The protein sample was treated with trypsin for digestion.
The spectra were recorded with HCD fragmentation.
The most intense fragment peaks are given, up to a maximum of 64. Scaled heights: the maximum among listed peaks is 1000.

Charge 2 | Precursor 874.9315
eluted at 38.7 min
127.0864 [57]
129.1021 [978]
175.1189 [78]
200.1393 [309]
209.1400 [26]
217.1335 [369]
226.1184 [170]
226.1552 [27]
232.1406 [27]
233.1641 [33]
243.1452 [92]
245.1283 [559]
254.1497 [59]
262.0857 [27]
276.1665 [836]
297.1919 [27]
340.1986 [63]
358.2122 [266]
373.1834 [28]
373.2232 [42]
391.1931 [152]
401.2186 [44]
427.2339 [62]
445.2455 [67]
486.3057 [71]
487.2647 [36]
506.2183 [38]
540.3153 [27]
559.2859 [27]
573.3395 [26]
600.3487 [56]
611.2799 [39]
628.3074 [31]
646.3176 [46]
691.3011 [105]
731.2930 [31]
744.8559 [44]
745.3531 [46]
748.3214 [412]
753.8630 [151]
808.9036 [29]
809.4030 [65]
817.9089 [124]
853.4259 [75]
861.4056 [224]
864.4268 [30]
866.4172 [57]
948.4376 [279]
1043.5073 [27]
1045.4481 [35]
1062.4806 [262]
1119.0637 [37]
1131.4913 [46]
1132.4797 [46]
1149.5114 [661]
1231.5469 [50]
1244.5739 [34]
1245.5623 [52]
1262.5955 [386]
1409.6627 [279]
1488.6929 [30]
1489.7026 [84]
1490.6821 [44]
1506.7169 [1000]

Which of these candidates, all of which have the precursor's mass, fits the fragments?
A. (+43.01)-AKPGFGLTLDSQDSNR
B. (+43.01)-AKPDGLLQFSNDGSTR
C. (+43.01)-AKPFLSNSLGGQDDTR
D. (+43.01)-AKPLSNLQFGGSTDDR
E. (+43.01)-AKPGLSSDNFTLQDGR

Candidate C.

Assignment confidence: very high
Fragment ions: y1 at 175.1189, internal PF-CO at 217.1335, b2-NH3 at 226.1184, internal KP at 226.1552, b2 at 243.1452, internal PF at 245.1283, y2 at 276.1665, b3 at 340.1986, internal PFL at 358.2122, y3-H2O at 373.1834, internal KPF at 373.2232, y3 at 391.1931, internal PFLS at 445.2455, internal KPFL at 486.3057, b4 at 487.2647, y4 at 506.2183, internal PFLSN at 559.2859, b5 at 600.3487, internal PFLSNS at 646.3176, y6 at 691.3011, y7-NH3 at 731.2930, y14-H2O 2+ at 744.8559, y14-NH3 2+ at 745.3531, y7 at 748.3214, y14 2+ at 753.8630, y15-H2O 2+ at 808.9036, y15-NH3 2+ at 809.4030, y15 2+ at 817.9089, y8 at 861.4056, precursor-NH3 2+ at 866.4172, y9 at 948.4376, y10-NH3 at 1045.4481, y10 at 1062.4806, y11-H2O at 1131.4913, y11-NH3 at 1132.4797, y11 at 1149.5114, y12-NH3 at 1245.5623, y12 at 1262.5955, y13 at 1409.6627, y14-NH3 at 1489.7026, y14 at 1506.7169